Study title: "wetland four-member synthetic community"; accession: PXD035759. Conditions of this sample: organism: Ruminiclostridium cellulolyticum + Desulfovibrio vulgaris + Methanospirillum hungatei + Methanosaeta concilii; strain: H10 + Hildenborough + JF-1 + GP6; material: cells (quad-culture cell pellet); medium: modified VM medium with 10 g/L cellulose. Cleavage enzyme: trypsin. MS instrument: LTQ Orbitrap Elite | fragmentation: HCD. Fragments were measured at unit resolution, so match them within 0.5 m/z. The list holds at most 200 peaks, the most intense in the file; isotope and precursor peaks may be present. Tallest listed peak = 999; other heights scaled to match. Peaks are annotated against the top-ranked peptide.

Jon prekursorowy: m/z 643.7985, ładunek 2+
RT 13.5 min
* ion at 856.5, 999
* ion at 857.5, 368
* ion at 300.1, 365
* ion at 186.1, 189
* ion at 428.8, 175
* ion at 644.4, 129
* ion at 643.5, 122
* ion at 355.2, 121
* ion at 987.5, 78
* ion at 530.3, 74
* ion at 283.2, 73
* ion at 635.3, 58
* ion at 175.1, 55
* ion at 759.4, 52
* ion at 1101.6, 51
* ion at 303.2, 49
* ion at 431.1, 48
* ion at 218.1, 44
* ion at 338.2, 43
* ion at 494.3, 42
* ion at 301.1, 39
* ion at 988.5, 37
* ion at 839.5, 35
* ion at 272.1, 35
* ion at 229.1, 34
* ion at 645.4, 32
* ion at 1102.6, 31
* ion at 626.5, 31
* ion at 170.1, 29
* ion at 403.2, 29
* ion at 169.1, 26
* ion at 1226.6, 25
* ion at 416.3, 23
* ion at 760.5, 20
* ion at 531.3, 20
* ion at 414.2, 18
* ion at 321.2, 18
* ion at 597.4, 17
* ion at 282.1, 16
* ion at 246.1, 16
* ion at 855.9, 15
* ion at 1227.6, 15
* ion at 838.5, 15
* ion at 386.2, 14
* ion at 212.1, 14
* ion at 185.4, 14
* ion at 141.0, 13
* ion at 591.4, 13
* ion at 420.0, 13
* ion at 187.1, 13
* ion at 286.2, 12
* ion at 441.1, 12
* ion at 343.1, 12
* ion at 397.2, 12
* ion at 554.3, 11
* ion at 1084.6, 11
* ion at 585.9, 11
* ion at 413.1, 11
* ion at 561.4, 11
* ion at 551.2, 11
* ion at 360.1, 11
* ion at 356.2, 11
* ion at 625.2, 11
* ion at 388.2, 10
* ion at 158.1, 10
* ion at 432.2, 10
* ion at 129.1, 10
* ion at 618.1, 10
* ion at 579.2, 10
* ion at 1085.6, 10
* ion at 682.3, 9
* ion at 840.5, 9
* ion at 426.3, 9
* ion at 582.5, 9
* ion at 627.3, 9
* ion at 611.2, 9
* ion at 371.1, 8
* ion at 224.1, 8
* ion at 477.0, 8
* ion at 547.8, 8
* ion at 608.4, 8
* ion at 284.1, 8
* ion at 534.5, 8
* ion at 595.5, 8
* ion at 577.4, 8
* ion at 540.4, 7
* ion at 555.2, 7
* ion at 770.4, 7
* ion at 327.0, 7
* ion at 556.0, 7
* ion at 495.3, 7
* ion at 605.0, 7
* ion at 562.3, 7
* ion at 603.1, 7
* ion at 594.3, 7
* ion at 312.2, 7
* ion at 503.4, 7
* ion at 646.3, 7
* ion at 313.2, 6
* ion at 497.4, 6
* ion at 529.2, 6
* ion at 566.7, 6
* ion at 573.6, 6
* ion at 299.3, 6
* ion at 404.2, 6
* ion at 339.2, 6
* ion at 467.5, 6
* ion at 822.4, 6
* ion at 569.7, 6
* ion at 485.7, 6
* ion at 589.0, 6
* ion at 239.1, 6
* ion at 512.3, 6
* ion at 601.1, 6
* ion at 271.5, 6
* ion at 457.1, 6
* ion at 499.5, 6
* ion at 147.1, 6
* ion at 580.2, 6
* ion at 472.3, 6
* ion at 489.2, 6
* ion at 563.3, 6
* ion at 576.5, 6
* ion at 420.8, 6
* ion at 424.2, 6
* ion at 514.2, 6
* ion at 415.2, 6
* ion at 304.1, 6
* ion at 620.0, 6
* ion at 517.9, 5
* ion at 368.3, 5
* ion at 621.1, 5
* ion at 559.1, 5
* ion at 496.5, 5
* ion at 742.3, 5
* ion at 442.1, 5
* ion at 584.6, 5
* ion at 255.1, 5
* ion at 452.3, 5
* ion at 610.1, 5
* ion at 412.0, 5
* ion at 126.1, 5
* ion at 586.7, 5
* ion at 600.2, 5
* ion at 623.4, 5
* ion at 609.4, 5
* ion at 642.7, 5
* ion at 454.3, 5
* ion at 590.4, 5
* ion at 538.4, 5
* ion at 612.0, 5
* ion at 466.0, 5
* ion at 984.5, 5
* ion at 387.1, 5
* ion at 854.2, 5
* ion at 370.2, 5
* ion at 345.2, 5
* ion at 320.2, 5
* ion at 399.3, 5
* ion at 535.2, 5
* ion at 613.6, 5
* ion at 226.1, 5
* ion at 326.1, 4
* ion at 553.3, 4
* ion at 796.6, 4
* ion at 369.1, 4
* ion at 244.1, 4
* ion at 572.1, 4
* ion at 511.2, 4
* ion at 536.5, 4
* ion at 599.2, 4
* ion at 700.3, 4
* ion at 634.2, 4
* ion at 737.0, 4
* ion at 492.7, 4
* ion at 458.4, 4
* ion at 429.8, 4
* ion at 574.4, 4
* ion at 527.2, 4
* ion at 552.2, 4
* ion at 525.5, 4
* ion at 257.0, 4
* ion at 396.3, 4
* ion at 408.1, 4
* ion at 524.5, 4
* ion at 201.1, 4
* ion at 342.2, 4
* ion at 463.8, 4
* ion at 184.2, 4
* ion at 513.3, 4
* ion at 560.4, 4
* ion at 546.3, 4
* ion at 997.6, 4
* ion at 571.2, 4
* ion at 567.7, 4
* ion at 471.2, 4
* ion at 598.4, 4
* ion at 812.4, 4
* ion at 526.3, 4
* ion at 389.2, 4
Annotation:
- 856.5: y7
- 857.5: y7 isotope
- 300.1: b3
- 186.1: b2
- 428.8: y7^2+
- 987.5: y8
- 530.3: y4
- 283.2: b3-17
- 175.1: y1
- 759.4: y6
- 1101.6: y9
- 303.2: y2
- 431.1: b4
- 494.3: y8^2+
- 988.5: y8 isotope
- 839.5: y7-17
- 272.1: a3
- 1102.6: y9 isotope
- 403.2: a4
- 169.1: b2-17
- 416.3: y3
- 760.5: y6 isotope
- 531.3: y4 isotope
- 432.2: b4 isotope
- 840.5: y7-17 isotope
What it could be:
- ANNMPNDNIQR (prob. 99%)
Modified residues: none | Formula: C50H83N19O19S | Calculated mass: 1285.5833 Da | Error: -0.7 ppm | Share of listed intensity explained: 61% | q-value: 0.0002 | Protein match: Probable transcriptional regulatory protein Ccel_0181 (Ccel_0181, B8I4L5) | Neutral mass: 1285.582 Da | Order not fixed by the main ion series: A1-N2, N6-D7